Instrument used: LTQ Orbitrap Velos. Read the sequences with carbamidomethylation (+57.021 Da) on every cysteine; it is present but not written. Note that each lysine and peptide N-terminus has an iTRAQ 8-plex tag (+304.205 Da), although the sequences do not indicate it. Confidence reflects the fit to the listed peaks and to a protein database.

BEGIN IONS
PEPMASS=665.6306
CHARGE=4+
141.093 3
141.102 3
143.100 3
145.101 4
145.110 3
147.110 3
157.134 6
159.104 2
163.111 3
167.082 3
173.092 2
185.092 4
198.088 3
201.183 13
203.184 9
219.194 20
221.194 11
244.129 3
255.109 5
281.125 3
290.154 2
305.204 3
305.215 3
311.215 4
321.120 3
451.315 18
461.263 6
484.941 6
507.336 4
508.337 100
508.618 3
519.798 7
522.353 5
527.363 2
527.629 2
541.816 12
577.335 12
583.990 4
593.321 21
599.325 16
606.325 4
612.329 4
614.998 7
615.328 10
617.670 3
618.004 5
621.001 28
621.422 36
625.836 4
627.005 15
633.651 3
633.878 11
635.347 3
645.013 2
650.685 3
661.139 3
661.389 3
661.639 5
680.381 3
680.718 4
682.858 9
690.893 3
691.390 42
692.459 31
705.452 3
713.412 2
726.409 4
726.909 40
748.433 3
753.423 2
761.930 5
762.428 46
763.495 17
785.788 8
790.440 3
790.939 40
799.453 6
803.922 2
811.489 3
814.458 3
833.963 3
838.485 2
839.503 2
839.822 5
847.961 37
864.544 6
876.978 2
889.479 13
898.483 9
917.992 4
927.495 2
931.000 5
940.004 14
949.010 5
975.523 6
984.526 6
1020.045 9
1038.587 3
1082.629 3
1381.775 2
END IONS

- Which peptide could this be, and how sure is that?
  EKTDALDAAGNTTAAIGK [almost certain]

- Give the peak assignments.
  508.337 -> y2, 762.428 -> b9^2, 691.390 -> b7^2, 726.909 -> b8^2, 790.939 -> b10^2, 847.961 -> b11^2, 621.422 -> y3, 692.459 -> y4, 451.315 -> y1, 763.495 -> y5, 940.004 -> b13-H2O^2, 889.479 -> b12-H2O^2, 577.335 -> b5^2, 541.816 -> b4^2, 633.878 -> b6^2, 898.483 -> b12^2, 1020.045 -> b15^2, 864.544 -> y6, 984.526 -> b14^2, 975.523 -> b14-H2O^2, 949.010 -> b13^2, 311.215 -> y3^2, 1082.629 -> b4, 305.215 -> intact tag, 244.129 -> int. TAA, 173.092 -> int. TA, 753.423 -> b9-H2O^2, 1381.775 -> b7

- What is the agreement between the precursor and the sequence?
  Compared with the calculated m/z (665.6312), the error amounts to -0.9 ppm.